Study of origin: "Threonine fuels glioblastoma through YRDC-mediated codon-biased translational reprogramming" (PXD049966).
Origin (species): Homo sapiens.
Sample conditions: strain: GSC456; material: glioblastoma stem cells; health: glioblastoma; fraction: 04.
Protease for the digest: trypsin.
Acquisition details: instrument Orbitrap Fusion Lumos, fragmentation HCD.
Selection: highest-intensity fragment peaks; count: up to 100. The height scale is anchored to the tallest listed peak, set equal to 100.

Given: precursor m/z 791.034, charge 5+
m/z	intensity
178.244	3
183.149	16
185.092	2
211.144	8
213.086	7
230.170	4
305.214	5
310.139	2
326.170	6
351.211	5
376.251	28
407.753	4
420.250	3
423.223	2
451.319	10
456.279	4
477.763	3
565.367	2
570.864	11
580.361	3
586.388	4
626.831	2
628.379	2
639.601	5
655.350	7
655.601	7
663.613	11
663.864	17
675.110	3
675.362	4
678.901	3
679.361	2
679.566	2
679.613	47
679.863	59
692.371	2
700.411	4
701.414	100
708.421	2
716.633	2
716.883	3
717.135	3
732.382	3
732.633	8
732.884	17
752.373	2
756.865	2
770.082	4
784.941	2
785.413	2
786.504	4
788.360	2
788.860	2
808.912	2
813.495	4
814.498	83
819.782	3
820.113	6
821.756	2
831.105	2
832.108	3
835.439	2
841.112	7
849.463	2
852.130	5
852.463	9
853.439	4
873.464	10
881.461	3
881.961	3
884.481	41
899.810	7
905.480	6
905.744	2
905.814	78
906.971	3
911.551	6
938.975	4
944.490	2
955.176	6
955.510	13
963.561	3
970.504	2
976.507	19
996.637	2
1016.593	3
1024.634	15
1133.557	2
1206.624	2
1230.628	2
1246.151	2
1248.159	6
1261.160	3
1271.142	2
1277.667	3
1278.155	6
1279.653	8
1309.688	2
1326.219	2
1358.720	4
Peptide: (+304.21)-APLDIPIPDPPPK(+304.21)DDEM(+15.99)ETDK(+304.21)QEK(+304.21), probability 99%
Mods: a TMTpro tag on the N-terminus, a TMTpro tag on K13, oxidation on M17, a TMTpro tag on K21 and a TMTpro tag on K24
Chemical formula: C150[13C]28H288N32[15N]8O56S
Cleavages seen: 17 of 23
Organism: Homo sapiens
Observed mass: 3950.134 Da
Peak annotations:
* 701.414 = b4
* 814.498 = b5
* 905.814 = y15^3+
* 376.251 = b1
* 976.507 = y17^3+
* 183.149 = int. PL-CO
* 1024.634 = b7
* 570.864 = y4^2+
* 873.464 = y14^3+
* 451.319 = y1
* 211.144 = int. PL
* 213.086 = int. PD
* 841.112 = y13^3+
* 326.170 = int. PLD
* 911.551 = b6
* 305.214 = intact tag
* 786.504 = a5
* 586.388 = b3
* 938.975 = y10^2+
* 881.961 = y9^2+ isotope
* 678.901 = y6^2+
* 580.361 = y2
* 906.971 = y10-CH4SO^2+
* 881.461 = y9^2+
* 1261.160 = y13^2+
* 423.223 = int. PIPD
* 996.637 = a7
* 849.463 = y9-CH4SO^2+
* 628.379 = y5^2+
* 185.092 = int. PD-CO
* 310.139 = int. PDP
* 708.421 = y3
* 1309.688 = y14^2+